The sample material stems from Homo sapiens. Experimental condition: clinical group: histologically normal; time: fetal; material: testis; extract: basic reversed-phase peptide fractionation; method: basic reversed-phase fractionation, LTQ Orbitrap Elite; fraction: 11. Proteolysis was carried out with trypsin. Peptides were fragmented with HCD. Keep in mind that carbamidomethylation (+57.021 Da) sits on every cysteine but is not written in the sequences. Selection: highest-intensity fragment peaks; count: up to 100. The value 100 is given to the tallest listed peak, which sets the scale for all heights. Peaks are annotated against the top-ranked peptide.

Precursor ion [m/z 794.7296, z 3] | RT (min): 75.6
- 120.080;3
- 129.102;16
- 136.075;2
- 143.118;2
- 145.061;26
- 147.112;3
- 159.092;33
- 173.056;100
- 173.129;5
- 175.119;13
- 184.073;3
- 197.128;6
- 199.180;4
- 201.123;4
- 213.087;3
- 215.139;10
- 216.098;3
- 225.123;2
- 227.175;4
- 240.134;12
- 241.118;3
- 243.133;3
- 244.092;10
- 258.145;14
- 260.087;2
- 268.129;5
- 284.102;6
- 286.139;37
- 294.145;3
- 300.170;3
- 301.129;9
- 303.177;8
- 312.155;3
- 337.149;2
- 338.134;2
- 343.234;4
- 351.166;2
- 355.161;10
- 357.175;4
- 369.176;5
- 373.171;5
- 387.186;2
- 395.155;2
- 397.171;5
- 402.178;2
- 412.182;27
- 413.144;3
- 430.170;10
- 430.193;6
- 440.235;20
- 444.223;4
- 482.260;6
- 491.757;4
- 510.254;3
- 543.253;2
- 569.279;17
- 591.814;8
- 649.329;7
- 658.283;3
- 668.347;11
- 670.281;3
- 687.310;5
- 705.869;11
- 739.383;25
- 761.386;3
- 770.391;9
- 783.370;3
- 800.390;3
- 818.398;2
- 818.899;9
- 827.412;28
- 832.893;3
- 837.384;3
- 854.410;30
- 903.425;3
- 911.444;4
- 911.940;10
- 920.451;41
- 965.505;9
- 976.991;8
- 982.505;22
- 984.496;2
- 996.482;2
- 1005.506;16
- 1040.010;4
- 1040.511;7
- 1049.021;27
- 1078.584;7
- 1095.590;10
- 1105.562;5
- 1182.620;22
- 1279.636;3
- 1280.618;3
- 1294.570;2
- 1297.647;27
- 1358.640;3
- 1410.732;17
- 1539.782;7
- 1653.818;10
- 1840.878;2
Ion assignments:
- y1+ +R, 175.119
- y2+ +Q, 303.177
- y3+ +H, 440.235
- y4+ +E, 569.279
- y5+ +V, 668.347
- y6+ +A, 739.383
- y7+ +D, 854.410
- y8+ +K, 982.505
- y8++, 491.757
- y9+ +L, 1095.590
- y10+ +S, 1182.620
- y10++, 591.814
- y11+ +D, 1297.647
- y11++, 649.329
- y12+ +L, 1410.732
- y12++, 705.869
- y13+ +E, 1539.782
- y13++, 770.391
- y14+ +N, 1653.818
- y14++, 827.412
- y15++ +W, 920.451
- y16++ +L, 976.991
- y17++ +G, 1005.506
- y18++ +S, 1049.021
- y19++ +I, 1105.562
- b1+ +(+43.01)-E, 173.056
- b2+ +I, 286.139
- b3+ +S, 373.171
- b4+ +G, 430.193
- b18++, 1040.511
- y7-NH3+, 837.384
- y11-H2O+, 1279.636
- y11-NH3+, 1280.618
- y13-H2O++, 761.386
- y14-NH3++, 818.899
- y15-H2O++, 911.444
- y15-NH3++, 911.940
- y18-H2O++, 1040.010
- b2-H2O+, 268.129
- b3-H2O+, 355.161
- b4-H2O+, 412.182
- a1+, 145.061
- a2+, 258.145
- internal-IS-CO, 173.129
- internal-IS, 201.123
- internal-EL-CO, 215.139
- internal-NE-CO, 216.098
- internal-EL-H2O, 225.123
- internal-EL, 243.133
- internal-NE, 244.092
- internal-LW, 300.170
- internal-WN, 301.129
- internal-NEL, 357.175
- internal-WNE, 430.170
- internal-SGLW, 444.223
- internal-LWNE, 543.253
- imm W, 159.092
First choice: (+43.01)-EISGLWNELDSLKDAVEHQR
How sure: high, 99%
Molecular formula: C102H160N30O36
Monoisotopic mass: 2381.1612 Da
Backbone bonds with an ion: 19 of 19
Protein match: Kinectin (KTN1, Q86UP2)
Protein positions: 1007-1026
Neutral mass: 2381.167 Da